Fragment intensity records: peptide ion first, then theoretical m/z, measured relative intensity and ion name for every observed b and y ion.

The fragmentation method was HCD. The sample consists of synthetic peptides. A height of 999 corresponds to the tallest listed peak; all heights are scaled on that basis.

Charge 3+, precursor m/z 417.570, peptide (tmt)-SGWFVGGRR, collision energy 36
* 175.119 / 729 <y1>
* 194.624 / 30 <y3 2+>
* 223.135 / 80 <y4 2+>
* 272.669 / 160 <y5 2+>
* 317.202 / 120 <b1>
* 331.220 / 10 <y2>
* 346.204 / 70 <y6 2+>
* 374.224 / 500 <b2>
* 439.243 / 40 <y7 2+>
* 445.263 / 430 <y4>
* 467.754 / 70 <y8 2+>
* 544.331 / 210 <y5>
* 560.303 / 999 <b3>
* 691.400 / 70 <y6>
* 707.371 / 430 <b4>
* 806.440 / 30 <b5>
* 863.461 / 10 <b6>
* 920.483 / 10 <b7>

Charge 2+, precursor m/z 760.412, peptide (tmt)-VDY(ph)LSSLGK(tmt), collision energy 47
* 329.239 / 310 <b1>
* 376.276 / 190 <y1>
* 433.297 / 340 <y2>
* 444.266 / 999 <b2>
* 546.381 / 130 <y3>
* 633.413 / 100 <y4>
* 687.295 / 220 <b3>
* 720.445 / 200 <y5>
* 800.379 / 80 <b4>
* 833.529 / 40 <y6>
* 887.411 / 30 <b5>
* 974.443 / 10 <b6>

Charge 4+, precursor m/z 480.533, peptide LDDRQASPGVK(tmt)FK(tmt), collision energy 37
* 229.118 / 20 <b2>
* 314.656 / 20 <b5 2+>
* 350.175 / 20 <b6 2+>
* 376.276 / 200 <y1>
* 378.586 / 120 <y6 3+>
* 393.691 / 20 <b7 2+>
* 440.805 / 270 <y3 2+>
* 490.339 / 100 <y4 2+>
* 500.246 / 30 <b4>
* 518.850 / 430 <y5 2+>
* 523.344 / 100 <y2>
* 525.996 / 40 <y10 3+>
* 564.338 / 110 <y11 3+>
* 567.376 / 999 <y6 2+>
* 602.681 / 180 <y12 3+>
* 628.305 / 40 <b5>
* 646.411 / 20 <y8 2+>
* 699.342 / 80 <b6>
* 710.440 / 10 <y9 2+>
* 786.374 / 100 <b7>

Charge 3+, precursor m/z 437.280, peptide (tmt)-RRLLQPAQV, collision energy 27
* 118.086 / 160 <y1>
* 246.145 / 40 <y2>
* 384.774 / 20 <b4 2+>
* 414.235 / 10 <y4>
* 448.803 / 260 <b5 2+>
* 497.330 / 40 <b6 2+>
* 532.848 / 999 <b7 2+>
* 542.372 / 20 <b2>
* 596.877 / 839 <b8 2+>